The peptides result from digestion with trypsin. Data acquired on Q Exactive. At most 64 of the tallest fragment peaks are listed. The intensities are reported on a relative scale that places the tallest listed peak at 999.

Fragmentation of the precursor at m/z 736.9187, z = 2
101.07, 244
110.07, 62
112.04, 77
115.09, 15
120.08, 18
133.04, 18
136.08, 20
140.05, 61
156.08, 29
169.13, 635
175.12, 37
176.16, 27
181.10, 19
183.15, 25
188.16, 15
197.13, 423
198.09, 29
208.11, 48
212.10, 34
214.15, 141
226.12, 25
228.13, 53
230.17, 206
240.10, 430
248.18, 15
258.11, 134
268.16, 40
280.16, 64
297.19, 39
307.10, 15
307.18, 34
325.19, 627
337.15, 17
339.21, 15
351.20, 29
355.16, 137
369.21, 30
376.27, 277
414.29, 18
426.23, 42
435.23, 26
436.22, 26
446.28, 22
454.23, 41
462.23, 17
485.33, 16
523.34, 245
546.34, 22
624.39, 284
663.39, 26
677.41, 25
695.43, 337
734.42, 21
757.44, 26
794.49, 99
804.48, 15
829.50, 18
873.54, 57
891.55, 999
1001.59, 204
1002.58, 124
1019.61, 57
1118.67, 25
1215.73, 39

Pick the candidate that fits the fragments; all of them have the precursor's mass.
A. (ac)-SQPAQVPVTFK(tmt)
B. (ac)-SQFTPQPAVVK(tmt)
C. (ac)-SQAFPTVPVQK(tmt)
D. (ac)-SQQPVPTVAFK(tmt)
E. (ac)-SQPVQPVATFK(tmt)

E. A count of matched b and y ions gives 7 for A, 3 for B, 3 for C, 7 for D and 13 for E.

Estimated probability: 0.99
Peak identities: 101.07 is imm Q, 120.08 is imm F, 169.13 is int PV-CO, 197.13 is int PV, 226.12 is int QP, 228.13 is int VQ, 230.17 is tag ion, 240.10 is b2-H2O, 258.11 is b2, 268.16 is int PVA, 325.19 is int QPV, 337.15 is b3-H2O, 355.16 is b3, 369.21 is int PVAT, 376.27 is y1, 426.23 is a4, 436.22 is b4-H2O, 446.28 is y6^2+, 454.23 is b4, 523.34 is y2, 624.39 is y3, 663.39 is y10-H2O^2+, 677.41 is y4-H2O, 695.43 is y4, 794.49 is y5, 873.54 is y6-H2O, 891.55 is y6, 1001.59 is y7-H2O, 1002.58 is y7-NH3, 1019.61 is y7, 1118.67 is y8, 1215.73 is y9